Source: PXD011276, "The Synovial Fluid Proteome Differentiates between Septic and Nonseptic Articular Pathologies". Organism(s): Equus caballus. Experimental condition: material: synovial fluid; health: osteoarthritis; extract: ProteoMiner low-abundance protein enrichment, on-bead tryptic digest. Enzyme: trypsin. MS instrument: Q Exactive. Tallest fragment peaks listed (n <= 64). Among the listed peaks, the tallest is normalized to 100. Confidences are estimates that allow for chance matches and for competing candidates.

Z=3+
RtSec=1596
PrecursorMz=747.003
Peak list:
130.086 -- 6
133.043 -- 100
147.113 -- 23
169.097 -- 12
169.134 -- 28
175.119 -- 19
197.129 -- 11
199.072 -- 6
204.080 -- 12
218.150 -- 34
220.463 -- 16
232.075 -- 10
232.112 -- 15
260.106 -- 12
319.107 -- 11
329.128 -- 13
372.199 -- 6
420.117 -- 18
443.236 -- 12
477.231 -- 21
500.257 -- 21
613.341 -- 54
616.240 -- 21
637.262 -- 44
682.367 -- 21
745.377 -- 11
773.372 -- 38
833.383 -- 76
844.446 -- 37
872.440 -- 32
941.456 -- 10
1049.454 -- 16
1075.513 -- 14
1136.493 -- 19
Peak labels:
| m/z | ion |
|---|---|
| 133.04 | immonium C(cam) |
| 833.38 | y8 |
| 613.34 | b6 |
| 637.26 | y6 |
| 773.37 | b7 |
| 844.45 | a8 |
| 218.15 | y2 |
| 872.44 | b8 |
| 169.13 | internal PV-CO |
| 147.11 | y1 |
| 477.23 | y5 |
| 500.26 | b5 |
| 616.24 | internal PVC(+57.02)GSD |
| 1136.49 | y11 |
| 420.12 | internal C(+57.02)GSD |
| 1049.45 | y10 |
| 232.11 | internal C(+57.02)V-CO |
| 204.08 | internal C(+57.02)A-CO |
| 260.11 | internal C(+57.02)V |
| 443.24 | b4 |
| 197.13 | internal PV |
| 745.38 | a7 |
| 319.11 | internal C(+57.02)AS |
| 232.08 | internal C(+57.02)A |
| 372.20 | b3 |
| 130.09 | y1-NH3 |
Sequence: RSQAGLC(+57.02)VC(+57.02)ASSEPVC(+57.02)GSDAK (99%)
PTMs: carbamidomethylation on C7, carbamidomethylation on C9 and carbamidomethylation on C16
Theoretical neutral mass: 2237.9827 Da
Intensity explained: 86%
Taxon: Equus caballus
Observed mass: 2237.987 Da
Order not shown by the fragments: R1-Q3, C9-A10, S12-E13, P14-V15, G17-D19